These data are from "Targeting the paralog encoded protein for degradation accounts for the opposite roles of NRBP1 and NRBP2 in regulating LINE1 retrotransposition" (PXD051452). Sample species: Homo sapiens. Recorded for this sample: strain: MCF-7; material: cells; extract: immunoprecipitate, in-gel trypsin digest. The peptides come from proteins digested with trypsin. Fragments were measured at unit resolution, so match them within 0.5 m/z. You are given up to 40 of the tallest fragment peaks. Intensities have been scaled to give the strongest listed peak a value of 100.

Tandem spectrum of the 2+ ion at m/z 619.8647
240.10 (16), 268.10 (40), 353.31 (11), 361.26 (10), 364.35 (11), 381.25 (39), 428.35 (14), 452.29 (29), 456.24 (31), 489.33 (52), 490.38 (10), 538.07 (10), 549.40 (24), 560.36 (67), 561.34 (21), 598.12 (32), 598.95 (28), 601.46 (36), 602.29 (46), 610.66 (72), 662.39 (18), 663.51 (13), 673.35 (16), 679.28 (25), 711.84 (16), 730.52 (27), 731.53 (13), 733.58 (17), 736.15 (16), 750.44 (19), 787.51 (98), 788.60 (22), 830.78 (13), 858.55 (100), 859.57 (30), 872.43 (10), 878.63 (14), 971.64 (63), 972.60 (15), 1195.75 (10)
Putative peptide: (+26)-QLLAGGIAGAVSR (high, 85%)
Modified residues: an acetaldehyde adduct on the N-terminus
Theoretical neutral mass: 1237.7143 Da
Precursor error: +0.5 ppm
Bond coverage: 8 of 12
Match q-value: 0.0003
Observed mass: 1237.715 Da
Peak annotations:
240.10 16 a2
268.10 40 b2
353.31 11 a3
361.26 10 y3
364.35 11 b3-NH3
381.25 39 b3
428.35 14 none
452.29 29 b4
456.24 31 none
489.33 52 y5
490.38 10 y5 isotope
538.07 10 none
549.40 24 b6-NH3
560.36 67 y6
561.34 21 y6 isotope
598.12 32 none
598.95 28 none
601.46 36 none
602.29 46 none
610.66 72 precursor-H2O++
662.39 18 b7-NH3
663.51 13 none
673.35 16 y7
679.28 25 none
711.84 16 none
730.52 27 y8
731.53 13 y8 isotope
733.58 17 none
736.15 16 none
750.44 19 b8
787.51 98 y9
788.60 22 y9 isotope
830.78 13 none
858.55 100 y10
859.57 30 y10 isotope
872.43 10 none
878.63 14 b10
971.64 63 y11
972.60 15 y11 isotope
1195.75 10 none